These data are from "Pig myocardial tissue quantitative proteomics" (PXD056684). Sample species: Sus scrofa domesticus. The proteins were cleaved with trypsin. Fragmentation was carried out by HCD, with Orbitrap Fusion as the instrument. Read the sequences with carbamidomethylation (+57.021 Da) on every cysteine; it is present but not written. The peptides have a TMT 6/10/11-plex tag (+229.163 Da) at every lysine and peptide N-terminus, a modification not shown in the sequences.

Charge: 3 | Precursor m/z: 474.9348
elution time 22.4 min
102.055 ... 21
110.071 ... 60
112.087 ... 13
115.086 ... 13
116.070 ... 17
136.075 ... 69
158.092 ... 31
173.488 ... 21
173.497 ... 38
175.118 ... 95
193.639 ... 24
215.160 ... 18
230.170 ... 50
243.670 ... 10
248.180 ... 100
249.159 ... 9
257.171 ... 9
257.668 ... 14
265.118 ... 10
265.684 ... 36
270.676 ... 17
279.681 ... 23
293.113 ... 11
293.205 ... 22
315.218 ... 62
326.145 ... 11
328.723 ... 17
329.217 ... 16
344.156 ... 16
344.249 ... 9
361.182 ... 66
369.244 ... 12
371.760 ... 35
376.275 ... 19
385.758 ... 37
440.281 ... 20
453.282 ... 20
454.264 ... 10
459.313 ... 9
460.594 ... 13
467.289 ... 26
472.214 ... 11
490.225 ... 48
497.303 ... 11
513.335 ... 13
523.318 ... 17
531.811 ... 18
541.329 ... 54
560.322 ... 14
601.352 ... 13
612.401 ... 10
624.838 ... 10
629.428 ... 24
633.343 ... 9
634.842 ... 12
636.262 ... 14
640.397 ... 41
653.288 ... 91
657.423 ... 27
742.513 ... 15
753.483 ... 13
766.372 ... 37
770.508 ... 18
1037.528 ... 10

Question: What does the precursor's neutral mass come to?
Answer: 1421.783 Da [(m/z − 1.00728) × 3].

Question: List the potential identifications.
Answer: {"RATVIYEGER": 0.99}

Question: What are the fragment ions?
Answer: {"102.055": "Imm-E", "112.087": "Imm-R-NH3", "136.075": "Imm-Y", "158.092": "y1-NH3", "175.118": "y1", "193.639": "b1 2+", "230.170": "tag ion", "265.118": "internal YE-CO", "270.676": "b3-H2O 2+", "279.681": "b3 2+", "293.113": "internal YE", "329.217": "b4 2+", "344.156": "y3-NH3", "361.182": "y3", "385.758": "b5 2+", "440.281": "b2-NH3", "467.289": "b6 2+", "472.214": "y4-H2O", "490.225": "y4", "531.811": "b7 2+", "541.329": "b3-NH3", "560.322": "b8 2+", "624.838": "b9 2+", "629.428": "a4", "636.262": "y5-NH3", "640.397": "b4-NH3", "653.288": "y5", "657.423": "b4", "742.513": "a5", "753.483": "b5-NH3", "766.372": "y6", "770.508": "b5", "1037.528": "y9"}